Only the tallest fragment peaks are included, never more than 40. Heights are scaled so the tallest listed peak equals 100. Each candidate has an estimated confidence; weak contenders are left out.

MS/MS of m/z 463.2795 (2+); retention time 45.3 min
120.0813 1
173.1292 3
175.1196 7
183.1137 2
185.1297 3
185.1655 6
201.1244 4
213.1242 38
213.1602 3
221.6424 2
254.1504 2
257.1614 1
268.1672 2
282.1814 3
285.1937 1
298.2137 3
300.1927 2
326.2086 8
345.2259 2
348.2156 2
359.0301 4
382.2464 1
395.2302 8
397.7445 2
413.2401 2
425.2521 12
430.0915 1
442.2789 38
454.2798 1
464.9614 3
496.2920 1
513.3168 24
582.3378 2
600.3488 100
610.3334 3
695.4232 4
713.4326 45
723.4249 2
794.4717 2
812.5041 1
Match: (+42.01)-AVLSAPGLR
Posterior probability: 99%
Matched intensity: 93% | Source protein: NADH dehydrogenase [ubiquinone] iron-sulfur protein 7, mitochondrial (NDUFS7, O75251) | Protein positions: 2-10 | Neutral mass: 924.544 Da
Peak labels:
600.3488,y6
713.4326,y7
213.1242,b2
442.2789,y4
513.3168,y5
425.2521,y4-NH3
326.2086,b3
395.2302,b4-H2O
175.1196,y1
185.1655,internal-VL-CO
695.4232,y7-H2O
201.1244,internal-LS
282.1814,internal-VLS-H2O
213.1602,internal-VL
173.1292,internal-LS-CO
185.1297,a2
298.2137,a3
221.6424,y4++
183.1137,internal-LS-H2O
582.3378,y6-H2O
268.1672,internal-PGL
413.2401,b4
348.2156,y7-H2O++
345.2259,y3
300.1927,internal-VLS
257.1614,y5++
496.2920,y5-NH3
812.5041,y8

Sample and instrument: organism=Homo sapiens. Digestion protease: trypsin. Fragmentation method: HCD.